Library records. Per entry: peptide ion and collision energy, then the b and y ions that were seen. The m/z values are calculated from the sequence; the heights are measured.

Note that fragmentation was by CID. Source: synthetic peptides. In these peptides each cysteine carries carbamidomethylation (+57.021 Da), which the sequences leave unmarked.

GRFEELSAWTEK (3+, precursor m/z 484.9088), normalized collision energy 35
mass=563.282, height=100 [y4]
mass=721.352, height=96 [y6]
mass=366.687, height=89 [b6++]
mass=410.203, height=72 [b7++]
mass=445.722, height=69 [b8++]
mass=634.320, height=68 [y5]
mass=361.179, height=52 [y6++]
mass=361.198, height=52 [b3]
mass=732.367, height=39 [b6]
mass=619.283, height=33 [b5]
mass=417.721, height=25 [y7++]
mass=377.203, height=23 [y3]
mass=538.762, height=20 [b9++]
mass=317.663, height=15 [y5++]
mass=310.145, height=14 [b5++]
mass=653.807, height=14 [b11++]
mass=282.145, height=12 [y4++]
mass=620.298, height=9 [y10++]
mass=589.285, height=9 [b10++]
mass=490.241, height=8 [b4]
mass=819.400, height=8 [b7]
mass=276.155, height=6 [y2]
mass=890.437, height=5 [b8]
mass=834.436, height=5 [y7]
mass=147.113, height=4 [y1]
mass=214.130, height=2 [b2]
mass=698.349, height=2 [y11++]
mass=245.624, height=1 [b4++]
mass=963.478, height=1 [y8]
mass=181.103, height=1 [b3++]
mass=189.105, height=1 [y3++]
mass=1076.516, height=1 [b9]
mass=482.243, height=1 [y8++]

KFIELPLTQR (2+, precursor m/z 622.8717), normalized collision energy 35
mass=614.362, height=100 [y5]
mass=969.573, height=55 [y8]
mass=1116.641, height=53 [y9]
mass=856.489, height=46 [y7]
mass=727.446, height=35 [y6]
mass=631.381, height=11 [b5]
mass=728.434, height=11 [b6]
mass=389.255, height=9 [b3]
mass=518.297, height=8 [b4]
mass=276.171, height=7 [b2]
mass=404.225, height=3 [y3]
mass=841.518, height=3 [b7]
mass=558.824, height=3 [y9++]
mass=517.309, height=2 [y4]
mass=1070.625, height=2 [b9]
mass=303.178, height=1 [y2]
mass=942.566, height=1 [b8]
mass=485.290, height=1 [y8++]
mass=364.227, height=1 [y6++]
mass=175.119, height=1 [y1]
mass=421.263, height=1 [b7++]

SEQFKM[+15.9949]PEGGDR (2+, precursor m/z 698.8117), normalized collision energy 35
mass=630.284, height=100 [y6]
mass=777.320, height=56 [y7]
mass=767.339, height=28 [b6]
mass=492.209, height=28 [b4]
mass=404.189, height=23 [y4]
mass=905.415, height=22 [y8]
mass=345.140, height=17 [b3]
mass=590.774, height=16 [y10++]
mass=1052.483, height=13 [y9]
mass=1222.505, height=11 [b11]
mass=620.304, height=10 [b5]
mass=993.435, height=7 [b8]
mass=526.745, height=6 [y9++]
mass=533.231, height=4 [y5]
mass=217.082, height=3 [b2]
mass=655.296, height=3 [y11++]
mass=453.211, height=2 [y8++]
mass=1180.542, height=2 [y10]
mass=347.167, height=1 [y3]
mass=864.392, height=1 [b7]
mass=497.221, height=1 [b8++]
mass=432.700, height=1 [b7++]
mass=389.163, height=1 [y7++]
mass=290.146, height=1 [y2]
mass=1050.456, height=1 [b9]
mass=1107.478, height=1 [b10]
mass=554.242, height=1 [b10++]
mass=384.173, height=1 [b6++]
mass=1309.584, height=1 [y11]
mass=525.732, height=1 [b9++]

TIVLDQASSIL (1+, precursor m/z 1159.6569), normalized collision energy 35
mass=1028.562, height=100 [b10]
mass=915.478, height=29 [b9]
mass=828.446, height=17 [b8]
mass=741.414, height=16 [b7]
mass=945.525, height=10 [y9]
mass=670.377, height=4 [b6]
mass=846.457, height=4 [y8]
mass=618.346, height=2 [y6]
mass=733.373, height=2 [y7]
mass=542.318, height=1 [b5]
mass=427.292, height=1 [b4]
mass=490.287, height=1 [y5]
mass=1058.609, height=1 [y10]
mass=419.250, height=1 [y4]

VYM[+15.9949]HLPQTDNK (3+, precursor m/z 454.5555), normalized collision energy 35
mass=631.795, height=100 [y10++]
mass=550.264, height=98 [y9++]
mass=443.218, height=69 [b7++]
mass=551.255, height=63 [b9++]
mass=351.674, height=31 [y6++]
mass=261.156, height=31 [y2]
mass=660.317, height=19 [b5]
mass=702.342, height=16 [y6]
mass=477.230, height=15 [y4]
mass=263.139, height=13 [b2]
mass=547.233, height=9 [b4]
mass=408.217, height=8 [y7++]
mass=608.277, height=8 [b10++]
mass=330.662, height=5 [b5++]
mass=476.746, height=5 [y8++]
mass=605.289, height=5 [y5]
mass=410.174, height=4 [b3]
mass=379.189, height=4 [b6++]
mass=147.113, height=3 [y1]
mass=376.183, height=3 [y3]
mass=493.742, height=2 [b8++]
mass=815.426, height=2 [y7]
mass=303.148, height=2 [y5++]
mass=885.429, height=1 [b7]
mass=952.485, height=1 [y8]
mass=757.370, height=1 [b6]
mass=239.119, height=1 [y4++]
mass=274.120, height=1 [b4++]
mass=986.476, height=1 [b8]

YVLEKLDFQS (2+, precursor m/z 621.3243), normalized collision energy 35
mass=979.509, height=100 [y8]
mass=263.139, height=53 [b2]
mass=1008.540, height=30 [b8]
mass=866.425, height=29 [y7]
mass=861.472, height=28 [b7]
mass=505.266, height=21 [b4]
mass=737.383, height=20 [y6]
mass=746.445, height=19 [b6]
mass=633.361, height=14 [b5]
mass=504.774, height=12 [b8++]
mass=381.177, height=8 [y3]
mass=490.258, height=7 [y8++]
mass=496.204, height=6 [y4]
mass=1136.599, height=3 [b9]
mass=609.288, height=2 [y5]
mass=1078.578, height=2 [y9]
mass=373.726, height=1 [b6++]
mass=539.793, height=1 [y9++]
mass=369.195, height=1 [y6++]
mass=433.716, height=1 [y7++]

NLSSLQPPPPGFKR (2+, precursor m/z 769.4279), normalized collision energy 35
mass=895.515, height=100 [y8]
mass=1023.573, height=10 [y9]
mass=798.462, height=9 [y7]
mass=643.341, height=9 [b6]
mass=740.394, height=5 [b7]
mass=515.282, height=4 [b5]
mass=655.864, height=4 [y12++]
mass=701.409, height=3 [y6]
mass=604.357, height=3 [y5]
mass=448.261, height=3 [y8++]
mass=712.406, height=3 [y13++]
mass=612.348, height=2 [y11++]
mass=1363.737, height=2 [b13]
mass=228.134, height=2 [b2]
mass=1136.657, height=2 [y10]
mass=315.166, height=1 [b3]
mass=1310.722, height=1 [y12]
mass=1223.690, height=1 [y11]
mass=402.198, height=1 [b4]
mass=512.290, height=1 [y9++]
mass=450.282, height=1 [y3]
mass=399.735, height=1 [y7++]
mass=934.499, height=1 [b9]
mass=837.446, height=1 [b8]
mass=507.304, height=1 [y4]
mass=682.372, height=1 [b13++]
mass=1031.552, height=1 [b10]
mass=1235.642, height=1 [b12]
mass=1088.573, height=1 [b11]
mass=303.214, height=1 [y2]

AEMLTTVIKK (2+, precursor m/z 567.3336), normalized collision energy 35
mass=467.294, height=100 [y8++]
mass=689.456, height=98 [y6]
mass=802.540, height=60 [y7]
mass=933.580, height=45 [y8]
mass=588.408, height=30 [y5]
mass=201.087, height=28 [b2]
mass=332.127, height=25 [b3]
mass=987.554, height=24 [b9]
mass=546.259, height=23 [b5]
mass=531.815, height=22 [y9++]
mass=388.292, height=15 [y3]
mass=487.360, height=15 [y4]
mass=275.208, height=13 [y2]
mass=494.281, height=11 [b9++]
mass=445.212, height=9 [b4]
mass=647.307, height=8 [b6]
mass=859.459, height=8 [b8]
mass=746.375, height=2 [b7]
mass=345.231, height=2 [y6++]
mass=1062.623, height=1 [y9]

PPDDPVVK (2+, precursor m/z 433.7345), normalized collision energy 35
mass=425.167, height=100 [b4]
mass=442.302, height=80 [y4]
mass=385.208, height=54 [y7++]
mass=769.409, height=45 [y7]
mass=720.356, height=26 [b7]
mass=621.288, height=18 [b6]
mass=246.181, height=14 [y2]
mass=147.113, height=8 [y1]
mass=672.356, height=7 [y6]
mass=557.329, height=5 [y5]
mass=310.140, height=5 [b3]
mass=522.219, height=2 [b5]
mass=195.113, height=1 [b2]
mass=345.250, height=1 [y3]
mass=279.168, height=1 [y5++]

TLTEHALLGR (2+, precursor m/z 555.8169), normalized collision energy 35
mass=448.751, height=100 [y8++]
mass=896.495, height=56 [y8]
mass=666.405, height=48 [y6]
mass=529.346, height=46 [y5]
mass=458.309, height=27 [y4]
mass=333.706, height=25 [y6++]
mass=795.447, height=23 [y7]
mass=440.250, height=16 [b8++]
mass=345.224, height=15 [y3]
mass=653.325, height=14 [b6]
mass=215.139, height=12 [b2]
mass=505.293, height=12 [y9++]
mass=582.288, height=12 [b5]
mass=879.493, height=12 [b8]
mass=766.409, height=11 [b7]
mass=232.140, height=9 [y2]
mass=316.187, height=4 [b3]
mass=398.227, height=4 [y7++]
mass=936.515, height=3 [b9]
mass=445.229, height=2 [b4]
mass=175.119, height=2 [y1]
mass=327.166, height=1 [b6++]
mass=1009.579, height=1 [y9]
mass=265.176, height=1 [y5++]

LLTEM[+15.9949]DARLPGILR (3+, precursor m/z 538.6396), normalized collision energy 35
mass=694.372, height=100 [y12++]
mass=448.295, height=37 [y8++]
mass=227.175, height=7 [b2]
mass=643.848, height=6 [y11++]
mass=457.266, height=6 [b4]
mass=555.361, height=6 [y5]
mass=750.914, height=6 [y13++]
mass=719.328, height=4 [b6]
mass=579.327, height=4 [y10++]
mass=473.737, height=4 [b8++]
mass=530.279, height=3 [b9++]
mass=278.184, height=2 [y5++]
mass=720.400, height=2 [b13++]
mass=458.309, height=2 [y4]
mass=505.809, height=1 [y9++]
mass=328.223, height=1 [b3]
mass=668.445, height=1 [y6]
mass=412.777, height=1 [y7++]
mass=1059.550, height=1 [b9]
mass=946.466, height=1 [b8]
mass=663.858, height=1 [b12++]
mass=578.805, height=1 [b10++]
mass=288.203, height=1 [y2]
mass=401.287, height=1 [y3]
mass=790.365, height=1 [b7]
mass=334.726, height=1 [y6++]
mass=201.147, height=1 [y3++]
mass=604.301, height=1 [b5]
mass=175.119, height=1 [y1]
mass=895.584, height=1 [y8]
mass=1213.625, height=1 [b11]

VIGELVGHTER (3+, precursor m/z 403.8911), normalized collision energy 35
mass=213.160, height=100 [b2]
mass=555.799, height=54 [y10++]
mass=599.290, height=13 [y5]
mass=300.148, height=10 [y5++]
mass=349.683, height=8 [y6++]
mass=470.746, height=8 [y8++]
mass=698.358, height=3 [y6]
mass=270.181, height=3 [b3]
mass=175.119, height=3 [y1]
mass=542.268, height=2 [y4]
mass=406.225, height=2 [y7++]
mass=512.308, height=2 [b5]
mass=271.638, height=2 [y4++]
mass=611.376, height=1 [b6]
mass=518.277, height=1 [b10++]
mass=304.162, height=1 [y2]
mass=811.442, height=1 [y7]
mass=668.398, height=1 [b7]
mass=805.457, height=1 [b8]
mass=203.108, height=1 [y3++]
mass=405.209, height=1 [y3]
mass=399.224, height=1 [b4]

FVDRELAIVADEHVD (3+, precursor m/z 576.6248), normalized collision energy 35
mass=797.915, height=100 [b14++]
mass=522.298, height=47 [b9++]
mass=557.816, height=45 [b10++]
mass=685.279, height=41 [y6]
mass=741.365, height=31 [y13++]
mass=614.242, height=25 [y5]
mass=541.280, height=21 [y10++]
mass=499.215, height=20 [y4]
mass=784.347, height=20 [y7]
mass=472.764, height=18 [b8++]
mass=392.677, height=16 [y7++]
mass=944.520, height=15 [b8]
mass=831.436, height=14 [b7]
mass=748.381, height=14 [b13++]
mass=449.219, height=13 [y8++]
mass=615.330, height=12 [b11++]
mass=518.272, height=9 [b4]
mass=416.222, height=8 [b7++]
mass=683.852, height=6 [y12++]
mass=247.144, height=5 [b2]
mass=343.143, height=5 [y6++]
mass=897.431, height=4 [y8]
mass=790.899, height=4 [y14++]
mass=362.171, height=4 [b3]
mass=679.851, height=3 [b12++]
mass=370.172, height=3 [y3]
mass=760.399, height=3 [b6]
mass=380.703, height=3 [b6++]
mass=647.315, height=2 [b5]
mass=233.113, height=2 [y2]
mass=968.468, height=1 [y9]
mass=1043.588, height=1 [b9]
mass=324.161, height=1 [b5++]
mass=250.111, height=1 [y4++]
mass=605.801, height=1 [y11++]
mass=1081.552, height=1 [y10]